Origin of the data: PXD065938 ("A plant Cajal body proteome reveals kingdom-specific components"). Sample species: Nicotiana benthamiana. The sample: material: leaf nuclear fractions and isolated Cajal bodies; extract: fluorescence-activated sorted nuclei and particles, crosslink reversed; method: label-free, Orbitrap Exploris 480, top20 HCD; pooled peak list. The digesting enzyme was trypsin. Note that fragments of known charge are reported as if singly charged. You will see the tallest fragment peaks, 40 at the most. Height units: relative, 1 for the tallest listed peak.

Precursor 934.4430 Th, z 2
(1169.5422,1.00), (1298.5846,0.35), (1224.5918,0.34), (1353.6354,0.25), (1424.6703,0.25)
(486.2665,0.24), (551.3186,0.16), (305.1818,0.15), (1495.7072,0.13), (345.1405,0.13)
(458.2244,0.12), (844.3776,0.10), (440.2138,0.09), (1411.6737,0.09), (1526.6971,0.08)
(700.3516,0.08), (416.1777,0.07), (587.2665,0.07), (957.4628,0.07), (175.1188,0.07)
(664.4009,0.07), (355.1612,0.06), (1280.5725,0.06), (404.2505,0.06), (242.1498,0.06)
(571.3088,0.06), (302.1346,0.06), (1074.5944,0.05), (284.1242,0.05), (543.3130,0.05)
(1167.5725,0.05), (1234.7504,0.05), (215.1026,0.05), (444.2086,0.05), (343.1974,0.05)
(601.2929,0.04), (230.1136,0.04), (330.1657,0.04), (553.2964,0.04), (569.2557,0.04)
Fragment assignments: b2 215.10 | int(SAA) 230.11 | b3-H2O 284.12 | b3 302.13 | y3 305.18 | int(DSAA) 345.14 | b4-H2O 355.16 | y4 404.25 | b5 444.21 | y5 551.32 | y6 664.40 | y10 1167.57 | y11 1224.59 | y12 1353.64 | y13 1424.67 | y14 1495.71
Proposed sequence: VDSAAAEGDDC[+57.0215]IIFVSAK
Posterior probability: 99%
Mods: carbamidomethylation on C11; Molecular formula: C79H126N20O30S; Backbone bonds with an ion: 11 of 17; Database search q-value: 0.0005; Residues whose order the peaks leave open: V1-D2, D9-I12, S16-K18